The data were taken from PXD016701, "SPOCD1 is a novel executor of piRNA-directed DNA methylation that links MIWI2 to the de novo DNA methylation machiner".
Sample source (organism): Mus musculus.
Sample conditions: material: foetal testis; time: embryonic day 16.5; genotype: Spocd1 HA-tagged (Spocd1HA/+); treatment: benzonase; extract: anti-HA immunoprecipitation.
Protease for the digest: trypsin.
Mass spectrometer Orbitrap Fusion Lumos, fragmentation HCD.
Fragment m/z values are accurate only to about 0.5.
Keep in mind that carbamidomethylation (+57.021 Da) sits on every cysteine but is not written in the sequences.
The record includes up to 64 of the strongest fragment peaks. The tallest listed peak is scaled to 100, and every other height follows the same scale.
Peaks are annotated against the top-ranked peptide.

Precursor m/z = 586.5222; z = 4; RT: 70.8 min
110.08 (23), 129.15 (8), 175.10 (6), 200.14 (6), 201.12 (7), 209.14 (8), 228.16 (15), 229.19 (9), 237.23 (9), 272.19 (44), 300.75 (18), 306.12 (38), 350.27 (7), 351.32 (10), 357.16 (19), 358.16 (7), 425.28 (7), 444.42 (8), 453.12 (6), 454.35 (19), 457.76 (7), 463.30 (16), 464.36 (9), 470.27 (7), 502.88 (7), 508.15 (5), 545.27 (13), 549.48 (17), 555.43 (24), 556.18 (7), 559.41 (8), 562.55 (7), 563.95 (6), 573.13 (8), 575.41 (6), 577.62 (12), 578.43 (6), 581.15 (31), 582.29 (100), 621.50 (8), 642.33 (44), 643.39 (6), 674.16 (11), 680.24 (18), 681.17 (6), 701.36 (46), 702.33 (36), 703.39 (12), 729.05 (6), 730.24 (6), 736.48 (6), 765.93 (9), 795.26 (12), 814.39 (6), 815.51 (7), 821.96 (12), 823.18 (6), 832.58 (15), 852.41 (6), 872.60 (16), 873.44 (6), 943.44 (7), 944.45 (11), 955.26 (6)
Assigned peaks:
175.10: y1
306.12: y2
581.15: y4
680.24: y5
795.26: y6
955.26: y7
821.96: y13^2+
872.60: y14^2+
237.23: b2
350.27: b3
463.30: b4
300.75: b5^2+
701.36: b6
351.32: b6^2+
444.42: b8^2+
508.15: b9^2+
832.58: b14^2+
555.43: b14^3+
765.93: b13-H2O^2+
209.14: a2
621.50: b11-H2O^2+ or y15-H2O^3+
110.08: imm(H)
681.17: y5 isotope
Candidate: HVLIHTGEKPFECDVCDMR (confidence 0.99)
PTMs: only the fixed ones
Formula: C99H155N29O31S3
Matched intensity: 39%
Cleavages seen: 13 of 18
Residues the ladder does not order: H1-V2, G7-E8, P10-E12, C16-D17